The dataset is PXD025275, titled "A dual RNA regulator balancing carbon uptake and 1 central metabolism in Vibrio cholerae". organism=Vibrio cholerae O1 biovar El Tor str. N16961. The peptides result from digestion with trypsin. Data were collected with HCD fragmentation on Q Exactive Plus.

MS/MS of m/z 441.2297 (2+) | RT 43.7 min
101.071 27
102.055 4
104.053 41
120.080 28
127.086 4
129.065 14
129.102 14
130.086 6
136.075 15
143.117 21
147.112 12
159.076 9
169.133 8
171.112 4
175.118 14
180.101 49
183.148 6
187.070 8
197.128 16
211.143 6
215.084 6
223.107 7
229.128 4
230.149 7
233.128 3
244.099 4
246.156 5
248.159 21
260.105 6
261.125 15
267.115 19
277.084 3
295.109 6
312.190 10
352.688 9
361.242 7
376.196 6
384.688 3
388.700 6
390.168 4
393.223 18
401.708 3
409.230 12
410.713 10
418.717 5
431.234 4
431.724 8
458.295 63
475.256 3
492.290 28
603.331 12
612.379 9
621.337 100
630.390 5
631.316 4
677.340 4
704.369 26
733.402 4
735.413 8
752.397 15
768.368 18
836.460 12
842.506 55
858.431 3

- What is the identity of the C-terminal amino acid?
  It is arginine (R).

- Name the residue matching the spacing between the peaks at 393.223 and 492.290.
  A residue mass of 99.068, that of valine (V), matches the observed gap of 99.067.

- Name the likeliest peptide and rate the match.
  LM(+15.99)EVFAR
Assignment confidence: 99%
Runners-up: nothing close

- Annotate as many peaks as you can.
  imm. E (102.055), imm. M (104.053), imm. F (120.080), y1 (175.118), b2-CH4SO (197.128), y2-NH3 (229.128), a2 (233.128), y2 (246.156), b2 (261.125), y6-CH4SO²⁺ (352.688), y3-NH3 (376.196), y6²⁺ (384.688), b3 (390.168), y3 (393.223), precursor-CH4SO²⁺ (409.230), y4 (492.290), y5 (621.337), y6-CH4SO (704.369), y6 (768.368)

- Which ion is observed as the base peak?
  What appears at m/z 621.337 is y5, namely the last 5 residues (EVFAR), charge 1+.